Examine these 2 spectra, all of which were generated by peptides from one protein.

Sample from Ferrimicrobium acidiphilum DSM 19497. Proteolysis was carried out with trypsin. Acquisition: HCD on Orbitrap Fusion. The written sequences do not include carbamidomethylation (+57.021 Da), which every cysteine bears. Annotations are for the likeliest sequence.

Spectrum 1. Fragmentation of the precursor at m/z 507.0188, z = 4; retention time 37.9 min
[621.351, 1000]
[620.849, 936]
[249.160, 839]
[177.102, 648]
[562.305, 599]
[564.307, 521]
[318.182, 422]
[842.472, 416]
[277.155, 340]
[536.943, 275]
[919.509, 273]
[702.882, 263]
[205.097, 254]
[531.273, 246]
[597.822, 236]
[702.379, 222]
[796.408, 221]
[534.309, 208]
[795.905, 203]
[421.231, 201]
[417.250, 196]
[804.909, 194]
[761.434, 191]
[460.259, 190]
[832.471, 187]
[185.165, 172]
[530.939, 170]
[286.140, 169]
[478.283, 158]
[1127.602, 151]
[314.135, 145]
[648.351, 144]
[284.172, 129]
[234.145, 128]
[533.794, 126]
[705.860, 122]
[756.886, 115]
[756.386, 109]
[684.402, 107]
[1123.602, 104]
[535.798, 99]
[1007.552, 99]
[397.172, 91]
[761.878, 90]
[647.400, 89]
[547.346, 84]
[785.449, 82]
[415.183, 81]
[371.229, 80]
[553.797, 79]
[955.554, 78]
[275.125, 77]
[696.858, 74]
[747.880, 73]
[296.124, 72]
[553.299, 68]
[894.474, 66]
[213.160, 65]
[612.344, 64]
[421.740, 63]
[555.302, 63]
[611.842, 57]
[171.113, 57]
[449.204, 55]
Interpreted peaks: {"y2 +HK": 284.172, "y3 +H": 421.231, "y5 +LI": 647.400, "y8 +SAN": 919.509, "y8++": 460.259, "y9++ +F": 533.794, "y10 +G": 1123.602, "y10++": 562.305, "y11++ +A": 597.822, "y12++ +T": 648.351, "y13++ +D": 705.860, "y14++ +T": 756.386, "y15++ +P": 804.909, "y15+++": 536.943, "b2 +GF": 205.097, "b3 +I": 318.182, "b4 +V": 417.250, "y10-H2O++": 553.299, "y10-NH3++": 553.797, "y13-H2O++": 696.858, "y15-H2O++": 795.905, "a2": 177.102, "internal IV-CO": 185.165, "internal IV": 213.160, "internal HH": 275.125, "internal PTD-H2O": 296.124, "internal PTD": 314.135, "internal PTDT": 415.183, "y14++ isotope": 756.886, "y15-H2O++ isotope": 796.408}
Assignment: GFIVPTDTAGFSANLIHHK
Confidence in the match: 99%
Further peaks fit a co-eluting peptide: LYLGDIGTHSLLSK (3+), giving y2 234.145, b2 277.155, y5 547.346, y6 684.402, y7 785.449, y8 842.472, y9 955.554, y11 1127.602

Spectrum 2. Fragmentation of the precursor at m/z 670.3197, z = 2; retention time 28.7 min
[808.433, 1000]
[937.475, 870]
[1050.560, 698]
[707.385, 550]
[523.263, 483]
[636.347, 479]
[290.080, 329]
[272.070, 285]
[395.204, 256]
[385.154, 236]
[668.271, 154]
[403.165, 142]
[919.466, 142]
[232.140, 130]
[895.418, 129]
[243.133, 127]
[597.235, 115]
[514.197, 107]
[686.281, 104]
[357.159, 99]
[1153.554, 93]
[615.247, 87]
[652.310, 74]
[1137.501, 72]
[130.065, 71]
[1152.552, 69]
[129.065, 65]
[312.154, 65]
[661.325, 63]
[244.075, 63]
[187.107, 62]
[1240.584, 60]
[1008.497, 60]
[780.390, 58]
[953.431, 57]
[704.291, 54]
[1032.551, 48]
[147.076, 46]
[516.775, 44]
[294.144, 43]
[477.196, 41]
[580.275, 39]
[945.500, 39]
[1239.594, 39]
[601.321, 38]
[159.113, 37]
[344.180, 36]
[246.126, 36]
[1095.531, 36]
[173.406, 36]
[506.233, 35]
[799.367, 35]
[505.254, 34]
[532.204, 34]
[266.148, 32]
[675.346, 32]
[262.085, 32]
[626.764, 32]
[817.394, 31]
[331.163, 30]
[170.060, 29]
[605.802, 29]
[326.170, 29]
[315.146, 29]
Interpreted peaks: {"y2 +GR": 232.140, "y3 +Y": 395.204, "y4 +Q": 523.263, "y5 +I": 636.347, "y6 +A": 707.385, "y7 +T": 808.433, "y8 +E": 937.475, "y9 +L": 1050.560, "y10++ +C": 605.802, "b2 +EC": 290.080, "b3 +L": 403.165, "b4 +E": 532.204, "b6 +TA": 704.291, "y4-H2O": 505.254, "y4-NH3": 506.233, "y8-H2O": 919.466, "y9-H2O": 1032.551, "y9-H2O++": 516.775, "b2-H2O": 272.070, "b3-H2O": 385.154, "b4-H2O": 514.197, "b5-H2O": 615.247, "b6-H2O": 686.281, "b7-H2O": 799.367, "a2": 262.085, "internal LE": 243.133, "internal LET-H2O": 326.170, "internal LET": 344.180}
Assignment: ECLETAIQYGR
Confidence in the match: 99%

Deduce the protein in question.
Acyl-CoA dehydrogenase (mmgC4, A0A0D8FS98).

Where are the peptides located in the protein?
GFIVPTDTAGFSANLIHHK (191-209), ECLETAIQYGR (263-273).

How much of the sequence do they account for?
30 of 391 residues, which is 8%.